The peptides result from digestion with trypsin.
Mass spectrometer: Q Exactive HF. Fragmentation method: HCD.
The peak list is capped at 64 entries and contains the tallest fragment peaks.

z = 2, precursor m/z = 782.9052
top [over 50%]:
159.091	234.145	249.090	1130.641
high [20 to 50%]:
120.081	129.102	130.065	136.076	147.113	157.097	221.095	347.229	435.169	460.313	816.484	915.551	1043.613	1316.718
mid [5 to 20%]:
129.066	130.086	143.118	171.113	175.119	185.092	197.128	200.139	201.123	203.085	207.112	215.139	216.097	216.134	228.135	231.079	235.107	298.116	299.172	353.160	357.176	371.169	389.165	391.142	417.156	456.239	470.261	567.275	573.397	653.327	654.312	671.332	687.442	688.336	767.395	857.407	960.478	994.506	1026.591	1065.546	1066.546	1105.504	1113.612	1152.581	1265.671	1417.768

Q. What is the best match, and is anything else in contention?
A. {"M(ox)TWSQVENLILSK": "very strong"}

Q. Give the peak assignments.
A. y1 = 147.113, y2 = 234.145, y3 = 347.229, y4 = 460.313, y5 = 573.397, y6 = 687.442, y7 = 816.484, y8 = 915.551, y9 = 1043.613, y10 = 1130.641, y11 = 1316.718, y12 = 1417.768, b2 = 249.090, b3 = 435.169, b9 = 1105.504, y1-H2O = 129.102, y1-NH3 = 130.086, y2-H2O = 216.134, y9-NH3 = 1026.591, y10-NH3 = 1113.612, b2-CH4SO = 185.092, b2-H2O = 231.079, b3-CH4SO = 371.169, b3-H2O = 417.156, a2 = 221.095, int QV-CO = 200.139, int LS = 201.123, int SQ = 216.097, int QV = 228.135, int QVE = 357.176, int ENLI = 470.261, immonium W = 159.091

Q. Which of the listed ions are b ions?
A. b2, b3 and b9.

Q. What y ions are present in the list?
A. y1, y2, y3, y4, y5, y6, y7, y8, y9, y10, y11 and y12.

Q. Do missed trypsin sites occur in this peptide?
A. No site was missed.